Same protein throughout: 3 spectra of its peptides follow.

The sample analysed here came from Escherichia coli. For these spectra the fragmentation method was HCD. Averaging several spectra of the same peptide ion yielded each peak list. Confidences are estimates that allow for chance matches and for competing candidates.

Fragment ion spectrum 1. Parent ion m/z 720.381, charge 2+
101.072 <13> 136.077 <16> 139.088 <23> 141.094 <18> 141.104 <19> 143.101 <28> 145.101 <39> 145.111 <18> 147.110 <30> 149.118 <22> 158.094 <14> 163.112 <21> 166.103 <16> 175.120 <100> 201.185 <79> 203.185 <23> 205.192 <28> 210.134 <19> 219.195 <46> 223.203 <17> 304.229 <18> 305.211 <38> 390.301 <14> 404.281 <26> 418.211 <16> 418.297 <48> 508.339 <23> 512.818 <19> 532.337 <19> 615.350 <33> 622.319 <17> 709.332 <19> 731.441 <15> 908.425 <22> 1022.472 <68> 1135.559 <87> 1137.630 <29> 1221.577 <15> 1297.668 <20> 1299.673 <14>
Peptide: (itraq8)-INAQYQGADR (99%)
Assignments: 175.120 is y1, 1022.472 is y9, 418.297 is b1, 305.211 is cleaved tag, 908.425 is y8, 709.332 is y6, 532.337 is b2, 418.211 is y4, 136.077 is imm Y, 731.441 is b4, 158.094 is y1-NH3, 390.301 is a1, 101.072 is imm Q

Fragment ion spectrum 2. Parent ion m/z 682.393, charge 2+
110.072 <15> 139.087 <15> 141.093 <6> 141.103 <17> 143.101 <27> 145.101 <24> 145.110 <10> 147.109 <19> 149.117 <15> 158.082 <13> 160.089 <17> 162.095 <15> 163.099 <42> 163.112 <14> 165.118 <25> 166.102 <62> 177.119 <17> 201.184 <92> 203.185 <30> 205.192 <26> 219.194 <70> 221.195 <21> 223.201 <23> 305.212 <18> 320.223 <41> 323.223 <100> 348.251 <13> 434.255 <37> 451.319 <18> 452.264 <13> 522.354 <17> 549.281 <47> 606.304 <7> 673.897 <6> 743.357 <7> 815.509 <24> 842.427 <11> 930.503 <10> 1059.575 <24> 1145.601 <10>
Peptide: (itraq8)-EN(deam)GHVAK(itraq8) (99%)
Assignments: 549.281 is b2, 434.255 is b1, 815.509 is y5, 305.212 is cleaved tag, 451.319 is y1, 522.354 is y2, 110.072 is imm H, 842.427 is b5, 743.357 is b4, 606.304 is b3

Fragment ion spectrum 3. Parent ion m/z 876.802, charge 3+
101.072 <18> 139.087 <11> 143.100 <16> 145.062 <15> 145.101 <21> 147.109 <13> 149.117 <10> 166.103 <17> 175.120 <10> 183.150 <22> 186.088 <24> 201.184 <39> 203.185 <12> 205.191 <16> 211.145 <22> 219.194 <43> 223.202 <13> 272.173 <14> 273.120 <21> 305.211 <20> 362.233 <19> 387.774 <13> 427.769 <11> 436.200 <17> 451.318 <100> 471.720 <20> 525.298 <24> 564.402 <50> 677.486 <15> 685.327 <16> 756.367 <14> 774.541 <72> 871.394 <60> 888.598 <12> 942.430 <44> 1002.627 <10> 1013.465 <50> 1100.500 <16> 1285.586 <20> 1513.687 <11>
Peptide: (itraq8)-GYC(cam)ADAASGQLDLNNPLIK(itraq8) (99%)
Assignments: 451.318 is y1, 774.541 is y4, 871.394 is b5, 1013.465 is b7, 564.402 is y2, 942.430 is b6, 525.298 is b2, 186.088 is int(GQ), 183.150 is int(PL-CO), 211.145 is int(PL), 273.120 is int(SGQ), 1285.586 is b10, 305.211 is cleaved tag, 362.233 is b1, 101.072 is imm Q, 1100.500 is b8, 685.327 is b3, 145.062 is int(SG), 677.486 is y3, 756.367 is b4, 387.774 is y4 2+, 1513.687 is b12, 1002.627 is y6

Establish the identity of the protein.
D-mannonate oxidoreductase (uxuB, P39160).

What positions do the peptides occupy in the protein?
GYCADAASGQLDLNNPLIK (131-149), ENGHVAK (190-196), INAQYQGADR (433-442).

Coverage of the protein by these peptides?
The peptides cover 36 of the 486 residues, i.e. 7%.